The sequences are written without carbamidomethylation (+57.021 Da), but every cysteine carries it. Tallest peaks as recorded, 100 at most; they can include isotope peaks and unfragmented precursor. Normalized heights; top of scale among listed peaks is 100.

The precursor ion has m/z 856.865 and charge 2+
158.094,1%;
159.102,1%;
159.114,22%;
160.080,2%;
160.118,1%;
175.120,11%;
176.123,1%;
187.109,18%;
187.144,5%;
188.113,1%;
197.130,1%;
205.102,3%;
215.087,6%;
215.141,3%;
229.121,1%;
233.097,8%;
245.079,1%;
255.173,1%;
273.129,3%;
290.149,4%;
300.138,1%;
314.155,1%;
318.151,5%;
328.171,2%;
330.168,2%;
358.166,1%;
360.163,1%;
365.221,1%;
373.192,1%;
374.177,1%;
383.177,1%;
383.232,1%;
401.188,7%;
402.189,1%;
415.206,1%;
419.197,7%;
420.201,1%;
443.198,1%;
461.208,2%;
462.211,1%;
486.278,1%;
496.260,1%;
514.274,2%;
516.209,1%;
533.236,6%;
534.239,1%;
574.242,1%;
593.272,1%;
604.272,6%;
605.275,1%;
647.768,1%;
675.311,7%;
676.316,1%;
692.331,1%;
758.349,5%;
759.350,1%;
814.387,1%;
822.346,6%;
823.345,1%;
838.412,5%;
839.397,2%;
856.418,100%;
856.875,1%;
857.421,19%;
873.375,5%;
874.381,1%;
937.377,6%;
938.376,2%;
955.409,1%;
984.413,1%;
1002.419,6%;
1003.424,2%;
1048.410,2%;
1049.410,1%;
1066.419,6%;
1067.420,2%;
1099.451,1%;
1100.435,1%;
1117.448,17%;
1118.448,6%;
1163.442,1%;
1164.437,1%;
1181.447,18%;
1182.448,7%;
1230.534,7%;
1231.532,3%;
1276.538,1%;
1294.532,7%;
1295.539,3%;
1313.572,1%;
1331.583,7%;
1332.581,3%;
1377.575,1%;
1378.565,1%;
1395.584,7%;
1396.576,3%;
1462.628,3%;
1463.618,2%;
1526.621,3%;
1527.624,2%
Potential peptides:
1) SVMTLDEDM[Oxidation]AANEDR - 99%
Modifications: oxidation on M9; Molecular formula: C66H109N19O30S2; Intensity explained: 65%; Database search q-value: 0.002; Stretches of unproven order: S1-V2
What each peak is: 159.114 a_2, 1181.447 y_10, 187.109 b_2, 1117.448 y_10-CH4SO, 175.120 y_1, 233.097 int MT, 401.188 b_4-H2O, 1230.534 y_11-CH4SO, 1294.532 b_12, 419.197 b_4, 1331.583 y_12-CH4SO, 1182.448 y_10 iso1, 1395.584 y_12, 675.311 y_6, 1066.419 y_9, 533.236 y_4, 604.272 y_5, 937.377 y_8, 1002.419 y_9-CH4SO, 215.087 int MT-H2O, 1118.448 y_10-CH4SO iso1, 822.346 y_7, 873.375 b_8-H2O, 187.144 int TL-CO, 318.151 b_3, 758.349 b_7-H2O, 290.149 y_2, 1462.628 y_13-CH4SO, 205.102 int MT-CO, 1295.539 b_12 iso1, 1231.532 y_11-CH4SO iso1, 1332.581 y_12-CH4SO iso1, 1396.576 y_12 iso1, 1526.621 y_13, 215.141 int TL, 1067.420 y_9 iso1, 1003.424 y_9-CH4SO iso1, 330.168 int TLD, 938.376 y_8 iso1, 461.208 int MTLD, 1048.410 y_9-H2O, 1527.624 y_13 iso1, 514.274 b_5-H2O, 874.381 b_8-H2O iso1, 1163.442 y_10-H2O, 1164.437 y_10-H2O iso1, 534.239 y_4 iso1, 823.345 y_7 iso1, 676.316 y_6 iso1, 402.189 b_4-H2O iso1, 176.123 y_1 iso1, 158.094 y_1-NH3, 605.275 y_5 iso1, 759.350 b_7-H2O iso1, 516.209 y_4-NH3, 188.113 b_2 iso1, 420.201 b_4 iso1, 160.118 a_2 iso1, 229.121 int LD, 245.079 int DE, 1377.575 y_12-H2O, 1049.410 y_9-H2O iso1, 300.138 b_3-H2O, 1276.538 b_12-H2O, 197.130 int TL-H2O, 358.166 int LDE, 647.768 y_11 2+, 462.211 int MTLD iso1

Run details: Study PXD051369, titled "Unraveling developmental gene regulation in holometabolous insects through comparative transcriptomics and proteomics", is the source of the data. Sample organism: Bombyx mori. Sample conditions: material: whole animal; time: egg, freshly laid (white); stage: egg. Digestion protease: trypsin. Mass spectrometer Orbitrap Exploris 480, fragmentation HCD.